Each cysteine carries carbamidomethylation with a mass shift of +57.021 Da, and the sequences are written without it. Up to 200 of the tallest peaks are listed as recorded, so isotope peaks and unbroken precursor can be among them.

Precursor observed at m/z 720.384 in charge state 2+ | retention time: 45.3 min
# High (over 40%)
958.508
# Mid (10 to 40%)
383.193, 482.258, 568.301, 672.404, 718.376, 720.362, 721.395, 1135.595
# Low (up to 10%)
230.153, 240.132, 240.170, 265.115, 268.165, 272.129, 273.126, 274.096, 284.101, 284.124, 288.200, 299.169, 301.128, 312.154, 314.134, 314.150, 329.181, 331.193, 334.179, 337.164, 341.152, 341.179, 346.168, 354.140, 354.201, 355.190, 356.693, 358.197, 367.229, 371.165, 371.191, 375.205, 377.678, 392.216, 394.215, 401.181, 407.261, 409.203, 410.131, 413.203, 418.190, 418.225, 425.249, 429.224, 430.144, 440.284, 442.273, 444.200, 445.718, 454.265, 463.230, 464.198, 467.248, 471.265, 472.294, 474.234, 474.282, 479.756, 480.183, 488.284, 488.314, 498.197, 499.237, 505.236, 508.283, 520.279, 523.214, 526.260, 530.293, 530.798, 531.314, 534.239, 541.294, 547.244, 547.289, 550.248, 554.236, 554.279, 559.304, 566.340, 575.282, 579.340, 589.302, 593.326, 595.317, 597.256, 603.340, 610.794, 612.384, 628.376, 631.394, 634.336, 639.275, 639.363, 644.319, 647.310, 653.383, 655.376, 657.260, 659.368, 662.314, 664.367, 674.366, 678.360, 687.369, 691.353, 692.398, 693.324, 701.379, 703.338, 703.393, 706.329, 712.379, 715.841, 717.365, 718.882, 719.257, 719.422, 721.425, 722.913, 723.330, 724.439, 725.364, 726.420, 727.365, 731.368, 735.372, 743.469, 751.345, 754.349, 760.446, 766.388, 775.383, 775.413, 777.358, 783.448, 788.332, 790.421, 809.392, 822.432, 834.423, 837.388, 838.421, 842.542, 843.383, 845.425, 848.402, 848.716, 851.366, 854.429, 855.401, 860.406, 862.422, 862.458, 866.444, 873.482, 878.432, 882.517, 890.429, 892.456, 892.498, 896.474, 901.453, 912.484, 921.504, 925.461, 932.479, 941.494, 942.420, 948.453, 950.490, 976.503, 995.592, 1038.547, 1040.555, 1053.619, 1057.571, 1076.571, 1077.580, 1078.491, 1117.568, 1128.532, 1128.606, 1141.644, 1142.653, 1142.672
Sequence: VDPAVPASLTWQR
Conf.: very likely
Chemical formula: C65H102N18O19; Monoisotopic mass: 1438.7569 Da; Intensity explained: 27%; Cleavages seen: 5 of 12; Precursor neutral mass: 1438.753 Da
Annotated peaks:
ion	m/z
int PAV	268.17
int DPA	284.12
b3	312.15
b4	383.19
a5	454.27
y8 2+	479.76
b5	482.26
y9-H2O 2+	520.28
y5	703.39
y6	790.42
y8-NH3	941.49
y8	958.51
y9-NH3	1040.56
y9	1057.57
y10	1128.61

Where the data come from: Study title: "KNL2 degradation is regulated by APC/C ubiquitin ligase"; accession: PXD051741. Source species: Arabidopsis thaliana. The sample: extract: IgG bead affinity purification, in-gel tryptic digest. The digesting enzyme was trypsin. Mass spectrometer used: maXis.